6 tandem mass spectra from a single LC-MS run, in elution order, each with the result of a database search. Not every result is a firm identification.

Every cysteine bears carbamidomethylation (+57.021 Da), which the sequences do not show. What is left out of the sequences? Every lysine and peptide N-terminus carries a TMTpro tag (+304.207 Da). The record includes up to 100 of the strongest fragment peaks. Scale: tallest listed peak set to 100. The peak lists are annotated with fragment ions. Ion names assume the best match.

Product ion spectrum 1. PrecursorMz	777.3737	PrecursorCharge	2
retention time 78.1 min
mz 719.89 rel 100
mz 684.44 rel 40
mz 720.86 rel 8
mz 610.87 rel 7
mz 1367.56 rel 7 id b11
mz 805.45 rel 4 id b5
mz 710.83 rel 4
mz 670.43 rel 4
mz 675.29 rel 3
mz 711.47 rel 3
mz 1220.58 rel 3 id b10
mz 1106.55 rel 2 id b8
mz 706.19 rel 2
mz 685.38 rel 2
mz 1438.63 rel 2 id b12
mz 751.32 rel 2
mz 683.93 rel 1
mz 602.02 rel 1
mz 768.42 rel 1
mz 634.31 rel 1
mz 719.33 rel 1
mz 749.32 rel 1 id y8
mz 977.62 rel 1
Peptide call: DATNVGDEGGFAP
Reliability: 90%
Share of listed intensity explained: 9%
Bonds covered: 5 of 12
Residues the ladder does not order: D1-V5, G6-E8

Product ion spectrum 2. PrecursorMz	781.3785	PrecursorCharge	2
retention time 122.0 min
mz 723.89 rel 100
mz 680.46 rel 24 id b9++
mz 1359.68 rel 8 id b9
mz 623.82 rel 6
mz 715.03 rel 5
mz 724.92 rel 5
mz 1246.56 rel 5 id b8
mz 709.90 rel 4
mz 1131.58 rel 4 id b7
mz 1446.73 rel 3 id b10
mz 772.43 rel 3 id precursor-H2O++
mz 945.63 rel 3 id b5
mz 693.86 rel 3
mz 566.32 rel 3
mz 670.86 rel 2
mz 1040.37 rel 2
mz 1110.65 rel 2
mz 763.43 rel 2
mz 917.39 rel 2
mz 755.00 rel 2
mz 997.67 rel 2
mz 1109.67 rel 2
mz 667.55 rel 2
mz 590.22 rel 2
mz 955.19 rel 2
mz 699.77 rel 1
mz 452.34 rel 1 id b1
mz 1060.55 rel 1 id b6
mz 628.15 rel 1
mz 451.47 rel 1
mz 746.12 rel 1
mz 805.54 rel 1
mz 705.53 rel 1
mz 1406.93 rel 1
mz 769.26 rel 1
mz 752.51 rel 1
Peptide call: FSGWYDADLSP
Reliability: 90%
Share of listed intensity explained: 25%
Bonds covered: 7 of 10
Source protein: Phosphoglycerate mutase 1 (Pgam1, Q9DBJ1)
Protein positions: 22-32
Residues the ladder does not order: S2-Y5

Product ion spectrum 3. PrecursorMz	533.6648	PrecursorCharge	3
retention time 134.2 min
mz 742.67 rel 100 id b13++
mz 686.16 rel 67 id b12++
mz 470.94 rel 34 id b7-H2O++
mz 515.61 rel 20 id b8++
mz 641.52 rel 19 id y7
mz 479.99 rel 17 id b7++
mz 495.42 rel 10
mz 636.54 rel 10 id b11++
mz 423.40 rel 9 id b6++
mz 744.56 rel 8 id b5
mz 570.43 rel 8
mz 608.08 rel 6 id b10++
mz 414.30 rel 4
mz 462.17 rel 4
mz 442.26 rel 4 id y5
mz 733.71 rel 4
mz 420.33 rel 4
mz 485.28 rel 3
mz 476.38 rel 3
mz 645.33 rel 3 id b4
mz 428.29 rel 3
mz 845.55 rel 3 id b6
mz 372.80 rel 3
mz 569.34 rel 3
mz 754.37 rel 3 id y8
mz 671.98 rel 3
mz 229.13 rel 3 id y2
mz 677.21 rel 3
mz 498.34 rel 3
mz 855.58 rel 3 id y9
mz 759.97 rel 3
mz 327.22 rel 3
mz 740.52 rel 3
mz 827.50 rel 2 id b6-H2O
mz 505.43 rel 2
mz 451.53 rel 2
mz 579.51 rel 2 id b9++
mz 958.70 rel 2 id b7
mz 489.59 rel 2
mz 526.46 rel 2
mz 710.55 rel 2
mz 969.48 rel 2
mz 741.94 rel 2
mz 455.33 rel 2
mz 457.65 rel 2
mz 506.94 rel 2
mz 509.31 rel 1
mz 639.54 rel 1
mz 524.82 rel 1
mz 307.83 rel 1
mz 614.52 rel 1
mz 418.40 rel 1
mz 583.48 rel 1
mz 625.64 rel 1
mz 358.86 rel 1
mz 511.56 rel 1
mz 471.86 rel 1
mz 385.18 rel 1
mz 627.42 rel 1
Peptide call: LLGGVTIAQGGVLP
Reliability: 90%
Share of listed intensity explained: 75%
Bonds covered: 10 of 13
Residues the ladder does not order: L1-G4

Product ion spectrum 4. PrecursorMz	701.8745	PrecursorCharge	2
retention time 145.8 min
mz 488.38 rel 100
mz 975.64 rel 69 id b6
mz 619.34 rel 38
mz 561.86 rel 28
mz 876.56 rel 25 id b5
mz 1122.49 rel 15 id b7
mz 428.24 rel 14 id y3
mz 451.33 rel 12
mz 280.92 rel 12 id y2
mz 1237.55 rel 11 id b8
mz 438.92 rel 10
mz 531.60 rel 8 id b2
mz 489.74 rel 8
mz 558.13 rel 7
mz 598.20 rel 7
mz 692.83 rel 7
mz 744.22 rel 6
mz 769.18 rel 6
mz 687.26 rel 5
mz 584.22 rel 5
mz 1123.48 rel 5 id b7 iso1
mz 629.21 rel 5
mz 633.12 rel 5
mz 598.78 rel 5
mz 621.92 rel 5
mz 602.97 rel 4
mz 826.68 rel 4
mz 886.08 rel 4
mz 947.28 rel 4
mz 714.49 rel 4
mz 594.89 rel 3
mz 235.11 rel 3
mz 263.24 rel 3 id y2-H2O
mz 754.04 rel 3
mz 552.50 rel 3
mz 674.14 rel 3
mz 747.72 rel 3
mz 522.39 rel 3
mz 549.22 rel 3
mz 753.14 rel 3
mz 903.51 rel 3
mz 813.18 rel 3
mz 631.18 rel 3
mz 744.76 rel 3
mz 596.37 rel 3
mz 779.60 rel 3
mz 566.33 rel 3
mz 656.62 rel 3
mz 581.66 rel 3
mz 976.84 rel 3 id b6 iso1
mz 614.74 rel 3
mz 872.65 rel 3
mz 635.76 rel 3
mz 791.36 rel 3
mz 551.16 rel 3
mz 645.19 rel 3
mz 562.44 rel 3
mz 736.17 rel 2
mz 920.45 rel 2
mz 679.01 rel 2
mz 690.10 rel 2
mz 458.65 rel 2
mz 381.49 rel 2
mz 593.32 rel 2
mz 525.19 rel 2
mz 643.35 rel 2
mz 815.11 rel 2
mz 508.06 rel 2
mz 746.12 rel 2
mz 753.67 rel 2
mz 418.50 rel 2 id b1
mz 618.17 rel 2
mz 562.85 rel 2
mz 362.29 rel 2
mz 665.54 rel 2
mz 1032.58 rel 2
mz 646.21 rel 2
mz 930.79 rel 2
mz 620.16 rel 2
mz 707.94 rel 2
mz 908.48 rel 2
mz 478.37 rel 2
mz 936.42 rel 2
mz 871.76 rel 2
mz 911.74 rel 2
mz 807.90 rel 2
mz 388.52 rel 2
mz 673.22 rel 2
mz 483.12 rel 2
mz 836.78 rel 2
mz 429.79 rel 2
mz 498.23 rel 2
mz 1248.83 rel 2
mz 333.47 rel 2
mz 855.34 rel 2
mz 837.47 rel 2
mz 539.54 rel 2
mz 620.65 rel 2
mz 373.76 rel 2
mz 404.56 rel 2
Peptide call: LLSEEVFDF
Reliability: 99%
Share of listed intensity explained: 28%
Bonds covered: 6 of 8
Source protein: Exportin-1 (Xpo1, Q6P5F9)
Protein positions: 173-181
Residues the ladder does not order: S3-E5

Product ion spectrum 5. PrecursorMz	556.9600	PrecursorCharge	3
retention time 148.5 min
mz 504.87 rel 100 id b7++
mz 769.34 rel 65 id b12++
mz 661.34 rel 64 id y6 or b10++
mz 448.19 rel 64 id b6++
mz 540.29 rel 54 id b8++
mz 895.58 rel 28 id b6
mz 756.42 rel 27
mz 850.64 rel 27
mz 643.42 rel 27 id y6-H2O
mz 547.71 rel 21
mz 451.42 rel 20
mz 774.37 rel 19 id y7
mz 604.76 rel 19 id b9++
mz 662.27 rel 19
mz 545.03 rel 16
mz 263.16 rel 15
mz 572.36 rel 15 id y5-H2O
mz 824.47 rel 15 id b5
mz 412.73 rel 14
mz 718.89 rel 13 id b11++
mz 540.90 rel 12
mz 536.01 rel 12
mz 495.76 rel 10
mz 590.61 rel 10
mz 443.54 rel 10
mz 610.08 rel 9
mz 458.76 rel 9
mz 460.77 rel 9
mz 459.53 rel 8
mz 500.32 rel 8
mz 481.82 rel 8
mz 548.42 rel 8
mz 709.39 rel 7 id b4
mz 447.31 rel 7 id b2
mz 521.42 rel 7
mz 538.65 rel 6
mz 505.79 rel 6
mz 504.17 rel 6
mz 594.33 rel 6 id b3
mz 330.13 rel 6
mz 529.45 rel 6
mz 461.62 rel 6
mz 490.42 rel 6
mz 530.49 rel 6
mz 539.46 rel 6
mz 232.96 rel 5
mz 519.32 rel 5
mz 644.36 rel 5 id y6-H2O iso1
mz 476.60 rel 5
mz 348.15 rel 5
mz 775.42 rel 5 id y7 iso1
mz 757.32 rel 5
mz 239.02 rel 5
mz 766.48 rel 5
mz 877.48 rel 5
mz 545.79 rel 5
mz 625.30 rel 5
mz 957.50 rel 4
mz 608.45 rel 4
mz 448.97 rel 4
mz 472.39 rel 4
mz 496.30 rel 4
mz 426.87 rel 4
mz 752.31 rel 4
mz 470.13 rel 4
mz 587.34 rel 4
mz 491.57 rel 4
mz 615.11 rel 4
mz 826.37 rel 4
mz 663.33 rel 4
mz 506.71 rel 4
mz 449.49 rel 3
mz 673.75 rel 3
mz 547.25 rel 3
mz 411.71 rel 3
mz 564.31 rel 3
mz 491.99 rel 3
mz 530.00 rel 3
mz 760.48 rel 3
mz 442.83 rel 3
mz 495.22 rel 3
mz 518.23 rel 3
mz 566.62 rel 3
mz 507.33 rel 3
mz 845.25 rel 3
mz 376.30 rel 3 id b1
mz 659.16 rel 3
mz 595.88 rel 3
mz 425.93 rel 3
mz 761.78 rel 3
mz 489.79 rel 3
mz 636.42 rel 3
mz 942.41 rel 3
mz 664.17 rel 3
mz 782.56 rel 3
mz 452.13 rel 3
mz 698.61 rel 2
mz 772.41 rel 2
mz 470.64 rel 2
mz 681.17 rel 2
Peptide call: AAFDDAIAELDTL
Reliability: 99%
Share of listed intensity explained: 50%
Bonds covered: 11 of 12
Source protein: 14-3-3 protein epsilon (Ywhae, P62259)
Protein positions: 197-209
Residues the ladder does not order: L10-D11

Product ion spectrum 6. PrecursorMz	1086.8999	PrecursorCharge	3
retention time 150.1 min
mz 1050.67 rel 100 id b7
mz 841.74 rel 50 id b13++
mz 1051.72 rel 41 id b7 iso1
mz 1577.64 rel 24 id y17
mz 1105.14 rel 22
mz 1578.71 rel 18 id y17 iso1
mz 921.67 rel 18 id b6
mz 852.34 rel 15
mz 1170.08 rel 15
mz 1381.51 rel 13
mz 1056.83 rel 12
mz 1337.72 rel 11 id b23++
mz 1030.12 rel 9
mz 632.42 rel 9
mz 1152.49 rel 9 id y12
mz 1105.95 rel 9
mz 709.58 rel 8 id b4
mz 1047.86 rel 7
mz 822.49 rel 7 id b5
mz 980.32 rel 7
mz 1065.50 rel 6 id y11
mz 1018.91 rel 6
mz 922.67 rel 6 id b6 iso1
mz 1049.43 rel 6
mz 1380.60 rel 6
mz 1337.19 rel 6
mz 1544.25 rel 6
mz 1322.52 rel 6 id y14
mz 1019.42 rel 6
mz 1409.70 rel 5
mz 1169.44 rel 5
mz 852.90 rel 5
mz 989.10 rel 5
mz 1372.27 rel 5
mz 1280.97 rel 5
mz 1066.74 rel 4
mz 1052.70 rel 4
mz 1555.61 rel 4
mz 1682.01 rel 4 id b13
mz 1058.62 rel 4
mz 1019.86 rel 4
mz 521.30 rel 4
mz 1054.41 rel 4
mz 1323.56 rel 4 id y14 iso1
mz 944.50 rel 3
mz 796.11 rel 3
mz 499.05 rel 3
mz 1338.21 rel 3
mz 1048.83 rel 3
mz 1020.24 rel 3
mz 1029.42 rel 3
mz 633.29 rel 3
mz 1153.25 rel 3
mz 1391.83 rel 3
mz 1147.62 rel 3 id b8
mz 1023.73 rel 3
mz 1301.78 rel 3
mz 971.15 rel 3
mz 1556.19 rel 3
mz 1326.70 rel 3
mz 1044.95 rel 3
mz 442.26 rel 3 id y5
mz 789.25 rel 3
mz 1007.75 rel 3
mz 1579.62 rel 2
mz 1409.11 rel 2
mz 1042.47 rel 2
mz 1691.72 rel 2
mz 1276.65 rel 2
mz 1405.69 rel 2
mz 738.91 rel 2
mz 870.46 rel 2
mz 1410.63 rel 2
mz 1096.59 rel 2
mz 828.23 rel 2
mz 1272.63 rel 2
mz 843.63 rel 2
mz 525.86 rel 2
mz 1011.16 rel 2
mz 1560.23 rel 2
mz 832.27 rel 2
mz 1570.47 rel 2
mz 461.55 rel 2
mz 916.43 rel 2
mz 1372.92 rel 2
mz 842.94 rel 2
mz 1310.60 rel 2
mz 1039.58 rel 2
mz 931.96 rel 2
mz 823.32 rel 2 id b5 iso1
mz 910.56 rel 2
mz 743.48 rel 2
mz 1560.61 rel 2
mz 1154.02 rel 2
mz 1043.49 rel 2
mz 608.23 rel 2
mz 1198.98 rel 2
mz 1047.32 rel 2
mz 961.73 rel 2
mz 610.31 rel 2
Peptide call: FSAVLVEPPPLNLPSAGLSSQELSGPGDGP and a sodium ion in place of a proton (+21.982 Da), position not fixed by the fragments
Reliability: 40%

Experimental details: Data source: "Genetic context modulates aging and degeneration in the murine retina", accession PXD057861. Sample species: Mus musculus. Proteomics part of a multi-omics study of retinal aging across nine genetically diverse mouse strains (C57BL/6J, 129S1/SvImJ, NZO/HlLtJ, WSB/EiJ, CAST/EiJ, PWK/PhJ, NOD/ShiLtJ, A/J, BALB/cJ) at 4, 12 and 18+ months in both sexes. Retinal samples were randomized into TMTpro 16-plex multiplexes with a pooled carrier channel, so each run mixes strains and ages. The sample: material: retina; mixed conditions: nine mouse strains at 4, 12 and 18 months, both sexes, plus pooled carrier channel. Protease used: trypsin. Fragmentation: CID; instrument: Orbitrap Eclipse. The fragment scans are low resolution (about ±0.5 m/z).